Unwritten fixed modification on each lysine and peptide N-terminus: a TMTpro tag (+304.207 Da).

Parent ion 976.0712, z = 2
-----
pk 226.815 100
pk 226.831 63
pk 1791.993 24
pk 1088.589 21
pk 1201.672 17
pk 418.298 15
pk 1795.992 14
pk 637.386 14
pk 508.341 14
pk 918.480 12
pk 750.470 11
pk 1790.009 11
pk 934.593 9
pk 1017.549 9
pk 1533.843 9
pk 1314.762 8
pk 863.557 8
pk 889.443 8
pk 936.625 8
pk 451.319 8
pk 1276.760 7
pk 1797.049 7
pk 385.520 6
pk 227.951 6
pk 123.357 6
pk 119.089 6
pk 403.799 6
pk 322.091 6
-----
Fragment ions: 418.298: b1, 451.319: y1, 508.341: y2, 637.386: y3, 750.470: y4, 863.557: y5, 918.480: b7, 934.593: y6, 1017.549: b8, 1088.589: b9, 1201.672: b10, 1276.760: y10, 1314.762: b11, 1533.843: y13
Rank 1: LGAEGGEVAIIEGK
Conf.: 99%
Other contenders: -
Modified residues: only the fixed ones | Mass error: -0.2 ppm | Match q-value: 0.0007 | Precursor neutral mass: 1950.128 Da | Residues whose order the peaks leave open: G2-E4, G5-E7

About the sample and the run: Proteins were subjected to digestion with trypsin. Mass spectrometer used: Orbitrap Fusion Lumos.